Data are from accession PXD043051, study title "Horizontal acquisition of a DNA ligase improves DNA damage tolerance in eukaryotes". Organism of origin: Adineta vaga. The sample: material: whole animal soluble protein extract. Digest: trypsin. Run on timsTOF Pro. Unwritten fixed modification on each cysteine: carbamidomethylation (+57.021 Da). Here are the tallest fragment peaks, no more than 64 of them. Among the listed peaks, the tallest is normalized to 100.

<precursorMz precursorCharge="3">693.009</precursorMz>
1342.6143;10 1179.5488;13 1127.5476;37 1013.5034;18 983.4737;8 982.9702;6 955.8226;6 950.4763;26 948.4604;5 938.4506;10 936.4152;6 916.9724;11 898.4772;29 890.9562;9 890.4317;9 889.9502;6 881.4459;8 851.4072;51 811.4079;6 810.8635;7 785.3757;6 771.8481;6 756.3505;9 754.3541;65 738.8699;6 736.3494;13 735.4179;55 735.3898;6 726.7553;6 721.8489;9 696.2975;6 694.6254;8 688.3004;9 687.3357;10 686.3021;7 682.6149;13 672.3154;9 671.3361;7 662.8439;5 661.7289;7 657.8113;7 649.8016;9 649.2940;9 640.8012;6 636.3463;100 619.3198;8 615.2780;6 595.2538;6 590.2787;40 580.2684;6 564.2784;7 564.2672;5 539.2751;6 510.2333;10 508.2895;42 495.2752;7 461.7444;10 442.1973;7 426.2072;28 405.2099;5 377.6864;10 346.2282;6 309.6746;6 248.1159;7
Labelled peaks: 508.29: y4, 636.35: y5, 735.42: y6, 898.48: y7, 1013.50: y8, 1127.55: y9, 564.28: y9^2, 495.28: b4, 754.35: b7, 377.69: b7^2, 851.41: b8, 426.21: b8^2, 950.48: b9, 1179.55: b11, 590.28: b11^2, 1342.61: b12, 785.38: b14^2, 619.32: y5-NH3, 881.45: y7-NH3, 736.35: b7-H2O, 687.34: parent-NH3^3
Best hit: LMIHSGDPVNDYVQYAVR
Reliability: secure, 99%
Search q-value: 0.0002
Source protein: 40S ribosomal protein S3 (B3G4T1)
Position in protein: 158-175
Observed mass: 2076.005 Da
Residues whose order the peaks leave open: L1-H4, S5-D7, Y15-R18